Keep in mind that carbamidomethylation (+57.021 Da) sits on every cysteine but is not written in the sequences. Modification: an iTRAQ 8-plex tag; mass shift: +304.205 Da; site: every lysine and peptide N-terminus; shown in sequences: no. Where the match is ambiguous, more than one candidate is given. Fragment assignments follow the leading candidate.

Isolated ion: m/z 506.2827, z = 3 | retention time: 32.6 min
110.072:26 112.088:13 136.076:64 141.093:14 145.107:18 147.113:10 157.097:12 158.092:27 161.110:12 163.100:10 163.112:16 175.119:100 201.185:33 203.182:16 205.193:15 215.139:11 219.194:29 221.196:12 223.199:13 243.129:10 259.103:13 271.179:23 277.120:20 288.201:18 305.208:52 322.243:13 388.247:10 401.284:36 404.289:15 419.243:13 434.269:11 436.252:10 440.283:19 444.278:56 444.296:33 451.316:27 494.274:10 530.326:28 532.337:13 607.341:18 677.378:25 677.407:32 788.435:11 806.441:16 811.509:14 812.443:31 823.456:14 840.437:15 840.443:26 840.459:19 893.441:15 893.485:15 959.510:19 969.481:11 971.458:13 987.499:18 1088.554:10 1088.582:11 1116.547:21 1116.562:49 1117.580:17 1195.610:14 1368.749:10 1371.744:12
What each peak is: 175.119 -> y1 +R | 288.201 -> y2 +L | 401.284 -> y3 +L | 530.326 -> y4 +E | 677.407 -> y5 +F | 806.441 -> y6 +E | 893.485 -> y7 +S | 840.459 -> b4 | 1116.562 -> b6 +FE | 158.092 -> y1-NH3 | 271.179 -> y2-NH3 | 788.435 -> y6-H2O | 607.341 -> b2-NH3 | 112.088 -> Imm-R-NH3 | 136.076 -> Imm-Y
Proposed peptide: RYSEFELLR
Estimated confidence: confident, 99%
Mods: only the fixed ones | Elemental formula: C62[13C]7H109N18[15N]O19 | Monoisotopic mass: 1515.8352 Da | Cleavages seen: 7 of 8 | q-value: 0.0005 | Precursor neutral mass: 1515.826 Da | Residues the ladder does not order: R1-Y2

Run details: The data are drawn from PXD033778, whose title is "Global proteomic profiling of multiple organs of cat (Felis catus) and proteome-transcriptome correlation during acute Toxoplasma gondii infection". Sampled organism(s): Felis catus. Conditions of this sample: time: 7 days post-infection. The peptides come from proteins digested with trypsin. The instrument in this experiment was TripleTOF 5600.